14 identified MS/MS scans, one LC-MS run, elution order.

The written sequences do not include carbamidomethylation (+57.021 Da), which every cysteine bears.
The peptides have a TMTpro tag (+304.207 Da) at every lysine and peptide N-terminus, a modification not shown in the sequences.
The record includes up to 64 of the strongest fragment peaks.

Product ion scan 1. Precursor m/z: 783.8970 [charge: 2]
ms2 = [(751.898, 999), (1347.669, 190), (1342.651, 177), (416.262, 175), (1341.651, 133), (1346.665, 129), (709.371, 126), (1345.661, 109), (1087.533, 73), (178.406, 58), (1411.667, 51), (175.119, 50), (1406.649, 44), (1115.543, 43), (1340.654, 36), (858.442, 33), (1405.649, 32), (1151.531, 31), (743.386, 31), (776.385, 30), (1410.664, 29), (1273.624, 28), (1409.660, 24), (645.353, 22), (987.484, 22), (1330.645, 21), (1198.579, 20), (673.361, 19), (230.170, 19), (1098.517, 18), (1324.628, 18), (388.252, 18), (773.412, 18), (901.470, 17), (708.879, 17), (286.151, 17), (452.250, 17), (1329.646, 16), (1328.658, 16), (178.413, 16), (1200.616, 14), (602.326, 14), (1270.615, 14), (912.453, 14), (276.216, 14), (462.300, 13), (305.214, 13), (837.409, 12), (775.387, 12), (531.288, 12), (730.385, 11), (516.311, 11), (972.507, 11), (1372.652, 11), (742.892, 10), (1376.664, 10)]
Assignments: 175.119 is y1 +R, 416.262 is y3 +LQ, 531.288 is y4 +D, 602.326 is y5 +A, 730.385 is y6 +Q, 858.442 is y7 +Q, 987.484 is y8 +E, 1115.543 is y9 +Q, 452.250 is b1 +M[+15.9949], 837.409 is b4 +QEQ, 1151.531 is b7 +QAD, 286.151 is y2-NH3, 1098.517 is y9-NH3, 516.311 is b2-CH4SO, 645.353 is b3-CH4SO, 773.412 is b4-CH4SO, 901.470 is b5-CH4SO, 972.507 is b6-CH4SO, 1087.533 is b7-CH4SO, 1200.616 is b8-CH4SO, 751.898 is parent-CH4SO^2, 775.387 is parent-NH3^2, 305.214 is tag ion
Top candidate: M[+15.9949]QEQQADLQR, probability 90%
Formula: C57[13C]7H108N18[15N]2O23S | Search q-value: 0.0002 | From protein: Dynactin subunit 1 (DCTN1, Q14203) | Protein positions: 265-274 | Precursor neutral mass: 1565.779 Da

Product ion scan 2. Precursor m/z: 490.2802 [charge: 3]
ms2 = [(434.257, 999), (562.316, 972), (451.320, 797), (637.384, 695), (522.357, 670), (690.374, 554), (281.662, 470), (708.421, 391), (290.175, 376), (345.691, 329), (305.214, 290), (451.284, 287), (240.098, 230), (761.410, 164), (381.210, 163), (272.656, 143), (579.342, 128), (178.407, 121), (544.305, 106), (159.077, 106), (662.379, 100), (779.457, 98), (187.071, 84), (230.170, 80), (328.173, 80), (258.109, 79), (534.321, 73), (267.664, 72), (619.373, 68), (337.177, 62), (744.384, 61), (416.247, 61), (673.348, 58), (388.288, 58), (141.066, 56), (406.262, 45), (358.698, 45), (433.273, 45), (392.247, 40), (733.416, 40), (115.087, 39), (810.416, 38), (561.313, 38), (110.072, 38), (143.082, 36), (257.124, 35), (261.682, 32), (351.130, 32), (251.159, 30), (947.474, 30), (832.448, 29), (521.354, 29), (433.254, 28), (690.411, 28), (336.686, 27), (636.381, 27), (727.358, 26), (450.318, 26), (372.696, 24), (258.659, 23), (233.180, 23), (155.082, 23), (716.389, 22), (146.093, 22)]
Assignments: 451.320 is y1 +K, 522.357 is y2 +A, 261.682 is y2^2, 637.384 is y3 +D, 708.421 is y4 +A, 779.457 is y5 +A, 434.257 is b1 +E, 562.316 is b2 +Q, 690.374 is b3 +Q, 761.410 is b4 +A, 832.448 is b5 +A, 947.474 is b6 +D, 619.373 is y3-H2O, 690.411 is y4-H2O, 544.305 is b2-H2O, 673.348 is b3-NH3, 744.384 is b4-NH3, 406.262 is a1, 534.321 is a2, 662.379 is a3, 733.416 is a4, 115.087 is int AA-CO, 143.082 is int AA, 159.077 is int AD-CO, 187.071 is int AD, 257.124 is int QQ, 258.109 is int AAD, 305.214 is tag ion
Top candidate: EQQAADAK, probability 99%
Formula: C50[13C]14H107N13[15N]4O21 | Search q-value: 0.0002 | From protein: ADP-ribosylation factor GTPase-activating protein 2 (ARFGAP2, Q8N6H7) | Protein positions: 256-263 | Precursor neutral mass: 1467.819 Da

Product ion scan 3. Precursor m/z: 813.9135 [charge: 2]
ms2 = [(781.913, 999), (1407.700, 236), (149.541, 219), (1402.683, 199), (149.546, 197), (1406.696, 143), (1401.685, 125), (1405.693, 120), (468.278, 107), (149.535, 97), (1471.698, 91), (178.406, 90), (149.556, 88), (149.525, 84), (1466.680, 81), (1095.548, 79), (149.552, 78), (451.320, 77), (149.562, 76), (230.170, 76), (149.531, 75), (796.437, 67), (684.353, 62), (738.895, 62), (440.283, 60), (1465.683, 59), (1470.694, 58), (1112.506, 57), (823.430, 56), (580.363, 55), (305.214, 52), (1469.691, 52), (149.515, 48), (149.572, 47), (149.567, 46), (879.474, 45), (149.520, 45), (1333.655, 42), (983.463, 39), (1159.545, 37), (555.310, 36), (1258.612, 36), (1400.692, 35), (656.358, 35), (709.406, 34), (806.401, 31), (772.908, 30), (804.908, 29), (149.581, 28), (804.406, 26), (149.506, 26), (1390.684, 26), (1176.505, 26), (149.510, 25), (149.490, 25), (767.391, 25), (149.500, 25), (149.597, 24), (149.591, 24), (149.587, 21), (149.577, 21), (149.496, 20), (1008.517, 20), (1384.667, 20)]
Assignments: 451.320 is y1 +K, 580.363 is y2 +E, 709.406 is y3 +E, 796.437 is y4 +S, 1159.545 is y7 +SEM[+15.9949], 468.278 is b1 +Y, 555.310 is b2 +S, 684.353 is b3 +E, 1176.505 is b7, 879.474 is y5-CH4SO, 1008.517 is y6-CH4SO, 1095.548 is y7-CH4SO, 767.391 is b4-CH4SO, 983.463 is b6-CH4SO, 1112.506 is b7-CH4SO, 440.283 is a1, 656.358 is a3, 781.913 is parent-CH4SO^2, 804.908 is parent-H2O^2, 305.214 is tag ion
Top candidate: YSEM[+15.9949]SEEK, probability 90%
Formula: C57[13C]14H113N11[15N]4O25S | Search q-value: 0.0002 | From protein: U2 snRNP-associated SURP motif-containing protein (U2SURP, O15042) | Protein positions: 833-840 | Precursor neutral mass: 1625.812 Da

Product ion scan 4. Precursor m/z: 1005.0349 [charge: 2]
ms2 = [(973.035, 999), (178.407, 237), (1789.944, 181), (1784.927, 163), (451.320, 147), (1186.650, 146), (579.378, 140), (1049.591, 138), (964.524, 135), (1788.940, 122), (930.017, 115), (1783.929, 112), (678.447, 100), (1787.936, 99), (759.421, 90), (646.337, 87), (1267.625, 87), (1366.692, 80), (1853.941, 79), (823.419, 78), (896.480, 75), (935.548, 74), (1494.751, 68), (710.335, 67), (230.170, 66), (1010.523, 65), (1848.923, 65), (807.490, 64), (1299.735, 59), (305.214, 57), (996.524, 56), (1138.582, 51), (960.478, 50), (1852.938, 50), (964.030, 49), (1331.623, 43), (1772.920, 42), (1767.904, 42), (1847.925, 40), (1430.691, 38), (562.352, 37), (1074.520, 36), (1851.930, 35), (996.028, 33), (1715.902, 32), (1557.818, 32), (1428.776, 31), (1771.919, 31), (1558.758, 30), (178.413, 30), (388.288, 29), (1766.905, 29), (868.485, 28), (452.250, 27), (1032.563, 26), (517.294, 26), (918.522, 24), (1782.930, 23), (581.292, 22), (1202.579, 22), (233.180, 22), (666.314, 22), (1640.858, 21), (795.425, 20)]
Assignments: 451.320 is y1 +K, 579.378 is y2 +Q, 678.447 is y3 +V, 807.490 is y4 +E, 935.548 is y5 +Q, 1049.591 is y6 +N, 1186.650 is y7 +H, 1299.735 is y8 +L, 1428.776 is y9 +E, 1557.818 is y10 +E, 452.250 is b1 +M[+15.9949], 581.292 is b2 +E, 710.335 is b3 +E, 823.419 is b4 +L, 960.478 is b5 +H, 1074.520 is b6 +N, 1202.579 is b7 +Q, 1331.623 is b8 +E, 666.314 is b8^2, 1430.691 is b9 +V, 1558.758 is b10 +Q, 562.352 is y2-NH3, 918.522 is y5-NH3, 1032.563 is y6-NH3, 517.294 is b2-CH4SO, 646.337 is b3-CH4SO, 759.421 is b4-CH4SO, 896.480 is b5-CH4SO, 1010.523 is b6-CH4SO, 1138.582 is b7-CH4SO, 1267.625 is b8-CH4SO, 1366.692 is b9-CH4SO, 1494.751 is b10-CH4SO, 795.425 is a4, 973.035 is parent-CH4SO^2, 996.028 is parent-H2O^2, 996.524 is parent-NH3^2, 305.214 is tag ion
Top candidate: M[+15.9949]EELHNQEVQK, probability 99%
Formula: C73[13C]14H143N19[15N]4O28S | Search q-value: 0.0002 | From protein: Non-POU domain-containing octamer-binding protein (NONO, Q15233) | Protein positions: 326-336 | Precursor neutral mass: 2008.055 Da

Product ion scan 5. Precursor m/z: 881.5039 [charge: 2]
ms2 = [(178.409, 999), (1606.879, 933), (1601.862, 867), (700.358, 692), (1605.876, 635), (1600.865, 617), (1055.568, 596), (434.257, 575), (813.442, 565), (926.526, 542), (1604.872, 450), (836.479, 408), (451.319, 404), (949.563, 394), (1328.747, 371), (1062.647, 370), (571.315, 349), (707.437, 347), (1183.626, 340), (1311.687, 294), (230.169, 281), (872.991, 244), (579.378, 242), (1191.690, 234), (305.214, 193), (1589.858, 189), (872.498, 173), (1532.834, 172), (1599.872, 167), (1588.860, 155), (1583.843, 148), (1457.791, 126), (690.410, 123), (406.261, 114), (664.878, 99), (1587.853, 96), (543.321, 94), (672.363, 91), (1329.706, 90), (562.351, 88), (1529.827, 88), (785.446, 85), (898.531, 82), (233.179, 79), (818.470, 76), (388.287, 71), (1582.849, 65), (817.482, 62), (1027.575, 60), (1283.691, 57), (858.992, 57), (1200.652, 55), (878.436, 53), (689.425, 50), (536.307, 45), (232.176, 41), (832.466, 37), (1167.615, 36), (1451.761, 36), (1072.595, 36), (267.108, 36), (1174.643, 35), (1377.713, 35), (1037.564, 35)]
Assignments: 451.319 is y1 +K, 579.378 is y2 +Q, 707.437 is y3 +Q, 836.479 is y4 +E, 949.563 is y5 +L, 1062.647 is y6 +L, 1191.690 is y7 +E, 1328.747 is y8 +H, 664.878 is y8^2, 434.257 is b1 +E, 571.315 is b2 +H, 700.358 is b3 +E, 813.442 is b4 +L, 926.526 is b5 +L, 1055.568 is b6 +E, 1183.626 is b7 +Q, 1311.687 is b8 +Q, 562.351 is y2-NH3, 689.425 is y3-H2O, 690.410 is y3-NH3, 818.470 is y4-H2O, 1037.564 is b6-H2O, 406.261 is a1, 543.321 is a2, 672.363 is a3, 785.446 is a4, 898.531 is a5, 1027.575 is a6, 1283.691 is a8, 872.498 is parent-H2O^2, 872.991 is parent-NH3^2, 267.108 is int HE, 305.214 is tag ion
Top candidate: EHELLEQQK, probability 99%
Formula: C65[13C]14H130N16[15N]4O24 | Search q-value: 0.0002 | From protein: Splicing factor 3B subunit 2 (SF3B2, Q13435) | Protein positions: 174-182 | Precursor neutral mass: 1760.993 Da

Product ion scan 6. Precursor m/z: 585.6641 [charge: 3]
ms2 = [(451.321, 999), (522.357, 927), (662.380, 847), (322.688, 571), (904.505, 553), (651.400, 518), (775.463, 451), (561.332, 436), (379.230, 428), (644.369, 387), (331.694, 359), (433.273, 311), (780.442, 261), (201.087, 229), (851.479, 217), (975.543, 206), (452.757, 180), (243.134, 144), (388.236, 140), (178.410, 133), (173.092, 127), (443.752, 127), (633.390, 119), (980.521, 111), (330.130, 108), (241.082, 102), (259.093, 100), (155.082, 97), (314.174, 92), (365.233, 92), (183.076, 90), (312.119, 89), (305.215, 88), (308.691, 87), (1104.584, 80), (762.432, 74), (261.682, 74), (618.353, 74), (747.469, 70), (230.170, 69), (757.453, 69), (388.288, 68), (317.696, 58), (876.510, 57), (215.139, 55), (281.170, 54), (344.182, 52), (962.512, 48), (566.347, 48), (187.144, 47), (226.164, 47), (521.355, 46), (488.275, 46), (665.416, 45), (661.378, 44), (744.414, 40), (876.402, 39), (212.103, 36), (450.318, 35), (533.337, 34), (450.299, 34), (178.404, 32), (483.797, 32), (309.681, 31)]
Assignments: 451.321 is y1 +K, 226.164 is y1^2, 522.357 is y2 +A, 261.682 is y2^2, 651.400 is y3 +E, 780.442 is y4 +E, 851.479 is y5 +A, 980.521 is y6 +E, 433.273 is b1 +Q, 561.332 is b2 +Q, 662.380 is b3 +T, 775.463 is b4 +L, 904.505 is b5 +E, 975.543 is b6 +A, 1104.584 is b7 +E, 633.390 is y3-H2O, 762.432 is y4-H2O, 962.512 is y6-H2O, 644.369 is b3-H2O, 757.453 is b4-H2O, 533.337 is a2, 747.469 is a4, 876.510 is a5, 173.092 is int EA-CO, 183.076 is int EA-H2O, 187.144 is int TL-CO, 201.087 is int EA, 215.139 is int TL, 241.082 is int EE-H2O, 243.134 is int LE, 259.093 is int EE, 312.119 is int EAE-H2O, 330.130 is int EAE, 344.182 is int TLE, 305.215 is tag ion
Top candidate: QQTLEAEEAK, probability 99%
Formula: C63[13C]14H129N15[15N]4O26 | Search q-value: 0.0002 | From protein: Drebrin (DBN1, Q16643) | Protein positions: 239-248 | Precursor neutral mass: 1753.970 Da

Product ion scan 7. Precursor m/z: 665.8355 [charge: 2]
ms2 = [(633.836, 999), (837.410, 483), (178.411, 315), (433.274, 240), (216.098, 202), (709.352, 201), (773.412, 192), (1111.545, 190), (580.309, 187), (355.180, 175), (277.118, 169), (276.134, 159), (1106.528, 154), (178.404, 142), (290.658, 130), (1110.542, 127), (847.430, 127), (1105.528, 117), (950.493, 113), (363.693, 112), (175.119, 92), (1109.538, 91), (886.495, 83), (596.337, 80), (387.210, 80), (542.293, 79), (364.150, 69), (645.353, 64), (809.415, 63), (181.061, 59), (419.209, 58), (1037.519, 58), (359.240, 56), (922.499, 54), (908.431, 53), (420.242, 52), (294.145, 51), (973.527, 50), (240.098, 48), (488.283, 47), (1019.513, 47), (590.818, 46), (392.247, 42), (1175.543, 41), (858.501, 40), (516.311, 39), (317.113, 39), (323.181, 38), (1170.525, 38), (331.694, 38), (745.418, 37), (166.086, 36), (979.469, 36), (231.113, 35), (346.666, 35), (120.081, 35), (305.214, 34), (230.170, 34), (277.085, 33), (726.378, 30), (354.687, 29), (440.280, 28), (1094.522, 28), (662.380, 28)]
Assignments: 175.119 is y1 +R, 359.240 is y3 +AL, 488.283 is y4 +E, 420.242 is b1 +D, 847.430 is y7-CH4SO, 908.431 is b5-CH4SO, 979.469 is b6-CH4SO, 392.247 is a1, 633.836 is parent-CH4SO^2, 120.081 is immonium F, 305.214 is tag ion
Top candidate: DM[+15.9949]FEEALR, probability 90%
Formula: C51[13C]7H92N12[15N]2O19S | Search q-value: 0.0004 | From protein: DNA replication licensing factor MCM4 (MCM4, P33991) | Protein positions: 838-845 | Precursor neutral mass: 1329.656 Da

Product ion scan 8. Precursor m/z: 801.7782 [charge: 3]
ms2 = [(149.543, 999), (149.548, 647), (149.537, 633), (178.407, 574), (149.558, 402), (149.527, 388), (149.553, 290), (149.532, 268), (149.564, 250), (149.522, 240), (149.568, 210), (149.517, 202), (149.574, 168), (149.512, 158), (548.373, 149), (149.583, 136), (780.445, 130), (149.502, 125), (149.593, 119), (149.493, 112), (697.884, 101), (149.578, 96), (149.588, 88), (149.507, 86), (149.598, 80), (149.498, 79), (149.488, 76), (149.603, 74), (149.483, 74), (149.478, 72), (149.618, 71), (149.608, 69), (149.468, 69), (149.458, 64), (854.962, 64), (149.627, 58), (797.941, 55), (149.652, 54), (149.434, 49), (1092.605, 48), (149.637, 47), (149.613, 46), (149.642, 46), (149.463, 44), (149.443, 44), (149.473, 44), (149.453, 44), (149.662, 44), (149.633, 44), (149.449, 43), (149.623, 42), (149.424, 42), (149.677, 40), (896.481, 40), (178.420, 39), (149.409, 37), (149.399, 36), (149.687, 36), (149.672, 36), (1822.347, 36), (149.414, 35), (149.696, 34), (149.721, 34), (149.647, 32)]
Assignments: 548.373 is y2 +PK, 896.481 is y5 +SNM[+15.9949], 697.884 is b9^2, 797.941 is b11^2 +LS, 854.962 is b12^2 +N, 780.445 is parent-CH4SO^3
Top candidate: IIRDEQYTALSNM[+15.9949]PK, probability 90%
Formula: C93[13C]14H177N23[15N]4O32S | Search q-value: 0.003 | From protein: Leucyl-cystinyl aminopeptidase (LNPEP, Q9UIQ6) | Protein positions: 319-333 | Precursor neutral mass: 2402.313 Da

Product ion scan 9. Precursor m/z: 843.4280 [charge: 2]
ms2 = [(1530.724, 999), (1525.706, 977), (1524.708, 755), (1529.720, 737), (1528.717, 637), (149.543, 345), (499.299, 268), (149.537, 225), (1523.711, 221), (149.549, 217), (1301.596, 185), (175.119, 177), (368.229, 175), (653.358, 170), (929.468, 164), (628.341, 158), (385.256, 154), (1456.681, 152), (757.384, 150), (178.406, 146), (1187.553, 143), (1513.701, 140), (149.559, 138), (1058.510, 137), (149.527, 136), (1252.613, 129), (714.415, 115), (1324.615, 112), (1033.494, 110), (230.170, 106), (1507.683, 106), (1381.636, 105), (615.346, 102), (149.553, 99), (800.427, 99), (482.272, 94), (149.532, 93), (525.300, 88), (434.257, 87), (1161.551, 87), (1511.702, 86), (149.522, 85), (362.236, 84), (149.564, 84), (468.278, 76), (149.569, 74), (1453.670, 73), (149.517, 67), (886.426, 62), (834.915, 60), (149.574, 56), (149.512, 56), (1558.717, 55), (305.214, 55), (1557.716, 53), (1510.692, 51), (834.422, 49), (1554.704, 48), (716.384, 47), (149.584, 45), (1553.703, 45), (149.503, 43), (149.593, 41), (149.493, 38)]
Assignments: 175.119 is y1 +R, 385.256 is y3 +PL, 499.299 is y4 +N, 628.341 is y5 +E, 757.384 is y6 +E, 886.426 is y7 +E, 1033.494 is y8 +F, 1161.551 is y9 +Q, 1324.615 is y10 +Y, 362.236 is b1 +G, 525.300 is b2 +Y, 653.358 is b3 +Q, 800.427 is b4 +F, 929.468 is b5 +E, 1058.510 is b6 +E, 1187.553 is b7 +E, 1301.596 is b8 +N, 368.229 is y3-NH3, 482.272 is y4-NH3, 834.422 is parent-H2O^2, 834.915 is parent-NH3^2, 305.214 is tag ion
Top candidate: GYQFEEENPLR, probability 99%
Formula: C69[13C]7H113N17[15N]2O24 | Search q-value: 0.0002 | From protein: Peroxisomal targeting signal 1 receptor (PEX5, P50542) | Protein positions: 323-333 | Precursor neutral mass: 1684.841 Da

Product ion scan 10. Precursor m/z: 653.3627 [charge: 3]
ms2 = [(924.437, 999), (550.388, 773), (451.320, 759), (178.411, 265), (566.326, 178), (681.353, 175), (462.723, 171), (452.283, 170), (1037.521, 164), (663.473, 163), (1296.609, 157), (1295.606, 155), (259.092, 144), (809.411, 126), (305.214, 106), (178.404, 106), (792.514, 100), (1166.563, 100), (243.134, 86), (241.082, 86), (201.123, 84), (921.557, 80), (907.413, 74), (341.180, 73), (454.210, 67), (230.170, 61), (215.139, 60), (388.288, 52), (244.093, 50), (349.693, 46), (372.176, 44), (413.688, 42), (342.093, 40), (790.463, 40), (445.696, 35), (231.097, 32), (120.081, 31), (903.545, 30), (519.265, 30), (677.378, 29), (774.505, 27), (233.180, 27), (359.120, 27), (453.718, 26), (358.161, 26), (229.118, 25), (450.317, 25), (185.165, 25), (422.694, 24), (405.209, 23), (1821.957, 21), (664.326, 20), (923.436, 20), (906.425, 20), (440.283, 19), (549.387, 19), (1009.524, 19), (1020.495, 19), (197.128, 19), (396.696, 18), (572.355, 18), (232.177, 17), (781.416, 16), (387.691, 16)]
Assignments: 451.320 is y1 +K, 550.388 is y2 +V, 663.473 is y3 +I, 792.514 is y4 +E, 921.557 is y5 +E, 452.283 is b1 +F, 566.326 is b2 +N, 681.353 is b3 +D, 809.411 is b4 +Q, 924.437 is b5 +D, 1037.521 is b6 +I, 1166.563 is b7 +E, 1295.606 is b8 +E, 774.505 is y4-H2O, 903.545 is y5-H2O, 664.326 is b3-NH3, 906.425 is b5-H2O, 907.413 is b5-NH3, 1020.495 is b6-NH3, 781.416 is a4, 1009.524 is a6, 201.123 is int DI-CO, 215.139 is int IE-CO, 229.118 is int DI, 231.097 is int EE-CO, 241.082 is int EE-H2O, 243.134 is int IE, 244.093 is int DQ, 259.092 is int EE, 358.161 is int DIE, 359.120 is int DQD, 372.176 is int IEE, 120.081 is immonium F, 305.214 is tag ion, 1296.609 is b8 isotope
Top candidate: FNDQDIEEIVK, probability 99%
Formula: C75[13C]14H142N16[15N]4O28 | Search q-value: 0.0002 | From protein: RNA polymerase-associated protein RTF1 homolog (RTF1, Q92541) | Protein positions: 487-497 | Precursor neutral mass: 1957.066 Da

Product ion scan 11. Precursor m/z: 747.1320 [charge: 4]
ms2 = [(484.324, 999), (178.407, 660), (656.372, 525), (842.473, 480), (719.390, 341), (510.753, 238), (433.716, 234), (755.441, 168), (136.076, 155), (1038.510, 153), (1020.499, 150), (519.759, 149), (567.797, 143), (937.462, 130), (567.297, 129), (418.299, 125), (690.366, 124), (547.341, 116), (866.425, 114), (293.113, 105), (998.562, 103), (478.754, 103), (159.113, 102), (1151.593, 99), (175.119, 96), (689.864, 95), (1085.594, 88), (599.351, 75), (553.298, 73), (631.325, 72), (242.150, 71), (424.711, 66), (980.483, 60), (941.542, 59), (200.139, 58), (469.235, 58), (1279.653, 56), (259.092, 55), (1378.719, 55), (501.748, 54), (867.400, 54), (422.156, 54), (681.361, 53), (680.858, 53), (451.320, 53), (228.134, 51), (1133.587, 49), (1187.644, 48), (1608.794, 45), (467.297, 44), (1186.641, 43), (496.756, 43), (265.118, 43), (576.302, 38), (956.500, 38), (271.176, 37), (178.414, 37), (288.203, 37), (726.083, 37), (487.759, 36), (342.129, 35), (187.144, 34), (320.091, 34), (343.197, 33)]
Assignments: 175.119 is y1 +R, 288.203 is y2 +L, 484.324 is y4 +PV, 599.351 is y5 +D, 656.372 is y6 +G, 755.441 is y7 +V, 842.473 is y8 +S, 941.542 is y9 +V, 998.562 is y10 +G, 1085.594 is y11 +S, 1186.641 is y12 +T, 418.299 is b1 +L, 547.341 is b2 +E, 719.390 is b4 +GD, 866.425 is b5 +M[+15.9949], 937.462 is b6 +A, 1038.510 is b7 +T, 1151.593 is b8 +I, 1279.653 is b9 +Q, 1378.719 is b10 +V, 271.176 is y2-NH3, 467.297 is y4-NH3, 1020.499 is b7-H2O, 1133.587 is b8-H2O, 200.139 is int QV-CO, 228.134 is int QV, 242.150 is int IQ, 259.092 is int EE, 265.118 is int YE-CO, 293.113 is int YE, 320.091 is int GDM[+15.9949], 343.197 is int TIQ, 422.156 is int YEE, 136.076 is immonium Y, 1187.644 is y12 isotope
Top candidate: LEGDM[+15.9949]ATIQVYEETSGVSVGDPVLR, probability 99%
Formula: C122[13C]7H210N30[15N]2O46S | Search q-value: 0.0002 | From protein: V-type proton ATPase catalytic subunit A (ATP6V1A, P38606) | Protein positions: 57-81 | Precursor neutral mass: 2984.499 Da

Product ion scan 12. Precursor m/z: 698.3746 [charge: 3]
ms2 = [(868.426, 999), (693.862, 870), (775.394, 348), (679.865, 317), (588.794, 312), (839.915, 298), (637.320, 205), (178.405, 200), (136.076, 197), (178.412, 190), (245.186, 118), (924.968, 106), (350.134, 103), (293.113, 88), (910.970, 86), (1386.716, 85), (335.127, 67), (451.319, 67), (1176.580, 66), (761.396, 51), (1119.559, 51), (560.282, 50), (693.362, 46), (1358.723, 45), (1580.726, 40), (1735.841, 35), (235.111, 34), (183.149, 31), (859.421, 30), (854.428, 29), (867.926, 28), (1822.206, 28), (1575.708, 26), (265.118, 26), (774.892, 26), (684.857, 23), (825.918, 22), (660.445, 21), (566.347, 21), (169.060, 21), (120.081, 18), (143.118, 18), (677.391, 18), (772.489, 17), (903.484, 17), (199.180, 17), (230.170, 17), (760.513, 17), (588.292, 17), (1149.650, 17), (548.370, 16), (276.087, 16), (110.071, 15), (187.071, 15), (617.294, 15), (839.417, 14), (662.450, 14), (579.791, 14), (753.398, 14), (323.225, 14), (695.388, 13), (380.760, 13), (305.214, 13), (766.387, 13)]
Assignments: 245.186 is y2 +IL, 677.391 is b3 +RES, 903.484 is b5 +PE, 1119.559 is b7 +SE, 560.282 is b7^2, 1176.580 is b8 +G, 588.794 is b8^2, 637.320 is b9^2 +P, 1386.716 is b10 +I, 693.862 is b10^2, 775.394 is b11^2 +Y, 839.915 is b12^2 +E, 1735.841 is b13 +G, 868.426 is b13^2, 924.968 is b14^2 +L, 579.791 is b8-H2O^2, 684.857 is b10-H2O^2, 766.387 is b11-H2O^2, 859.421 is b13-H2O^2, 1358.723 is a10, 169.060 is int EG-H2O, 187.071 is int EG, 265.118 is int YE-CO, 293.113 is int YE, 350.134 is int YEG, 136.076 is immonium Y, 305.214 is tag ion
Top candidate: RESPESEGPIYEGLIL, probability 99%
Formula: C87[13C]7H150N20[15N]2O31 | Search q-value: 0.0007 | From protein: Vacuolar protein sorting-associated protein 35 (VPS35, Q96QK1) | Protein positions: 781-796 | Precursor neutral mass: 2092.102 Da

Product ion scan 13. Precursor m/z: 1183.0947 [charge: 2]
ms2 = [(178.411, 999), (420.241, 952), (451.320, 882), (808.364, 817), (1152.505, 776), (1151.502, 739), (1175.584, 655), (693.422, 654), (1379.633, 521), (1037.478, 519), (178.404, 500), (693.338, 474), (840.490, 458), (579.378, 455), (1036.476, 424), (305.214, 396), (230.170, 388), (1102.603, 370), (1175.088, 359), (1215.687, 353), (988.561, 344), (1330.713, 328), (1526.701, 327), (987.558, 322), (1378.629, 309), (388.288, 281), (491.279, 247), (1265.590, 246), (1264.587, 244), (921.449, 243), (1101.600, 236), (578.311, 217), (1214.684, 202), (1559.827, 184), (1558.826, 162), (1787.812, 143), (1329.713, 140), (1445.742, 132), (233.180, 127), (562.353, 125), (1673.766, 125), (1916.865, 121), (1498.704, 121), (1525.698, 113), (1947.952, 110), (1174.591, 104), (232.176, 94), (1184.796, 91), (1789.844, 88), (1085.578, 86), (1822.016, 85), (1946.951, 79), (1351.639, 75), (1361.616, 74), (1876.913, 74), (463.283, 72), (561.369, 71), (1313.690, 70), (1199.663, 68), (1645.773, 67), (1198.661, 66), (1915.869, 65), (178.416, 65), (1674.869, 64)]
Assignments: 451.320 is y1 +K, 579.378 is y2 +Q, 693.422 is y3 +N, 840.490 is y4 +F, 987.558 is y5 +F, 1101.600 is y6 +N, 1214.684 is y7 +L, 1329.713 is y8 +D, 420.241 is b1 +D, 491.279 is b2 +A, 578.311 is b3 +S, 693.338 is b4 +D, 808.364 is b5 +D, 921.449 is b6 +L, 1036.476 is b7 +D, 1151.502 is b8 +D, 1264.587 is b9 +L, 1378.629 is b10 +N, 1525.698 is b11 +F, 561.369 is y2-H2O, 562.353 is y2-NH3, 463.283 is a2, 1174.591 is parent-NH3^2, 305.214 is tag ion, 988.561 is y5 isotope, 1037.478 is b7 isotope, 1152.505 is b8 isotope, 1265.590 is b9 isotope
Top candidate: DASDDLDDLNFFNQK, probability 99%
Formula: C91[13C]14H159N21[15N]4O36 | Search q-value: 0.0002 | From protein: Eukaryotic translation initiation factor 2 subunit 2 (EIF2S2, P20042) | Protein positions: 65-79 | Precursor neutral mass: 2364.175 Da

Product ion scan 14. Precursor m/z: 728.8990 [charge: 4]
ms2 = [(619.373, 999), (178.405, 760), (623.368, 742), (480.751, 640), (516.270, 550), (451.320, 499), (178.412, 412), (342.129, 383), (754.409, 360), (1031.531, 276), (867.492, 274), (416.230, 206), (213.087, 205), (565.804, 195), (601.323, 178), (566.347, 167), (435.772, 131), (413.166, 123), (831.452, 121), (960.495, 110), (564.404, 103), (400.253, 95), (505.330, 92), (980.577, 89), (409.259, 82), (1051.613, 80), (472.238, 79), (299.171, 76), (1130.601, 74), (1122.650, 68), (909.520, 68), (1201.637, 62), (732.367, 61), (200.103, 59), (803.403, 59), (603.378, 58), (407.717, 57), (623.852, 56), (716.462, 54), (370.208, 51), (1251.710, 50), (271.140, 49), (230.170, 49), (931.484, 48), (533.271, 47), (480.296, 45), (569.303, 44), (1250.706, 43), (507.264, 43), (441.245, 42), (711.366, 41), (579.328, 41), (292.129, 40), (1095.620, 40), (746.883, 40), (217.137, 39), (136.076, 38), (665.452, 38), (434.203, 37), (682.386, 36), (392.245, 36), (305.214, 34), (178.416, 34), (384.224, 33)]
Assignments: 451.320 is y1 +K, 566.347 is y2 +D, 623.368 is y3 +G, 754.409 is y4 +M, 867.492 is y5 +L, 980.577 is y6 +I, 1051.613 is y7 +A, 1122.650 is y8 +A, 1250.706 is y9 +Q, 392.245 is b1 +S, 505.330 is b2 +I, 619.373 is b3 +N, 831.452 is b5 +PD, 960.495 is b6 +E, 1031.531 is b7 +A, 1130.601 is b8 +V, 1201.637 is b9 +A, 200.103 is int QA, 213.087 is int PD, 271.140 is int QAA, 292.129 is int AYG, 299.171 is int AVQ, 342.129 is int PDE, 370.208 is int AAVQ, 384.224 is int QAAI, 413.166 is int PDEA, 136.076 is immonium Y, 305.214 is tag ion, 1251.710 is y9 isotope
Top candidate: SINPDEAVAYGAAVQAAILMGDK, probability 99%
Formula: C116[13C]14H212N28[15N]4O40S | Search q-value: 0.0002 | Precursor neutral mass: 2911.567 Da

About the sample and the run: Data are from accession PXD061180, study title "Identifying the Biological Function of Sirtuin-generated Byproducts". Organism: Homo sapiens. The protease used was trypsin. Spectra from Orbitrap Fusion Lumos, fragmentation method HCD.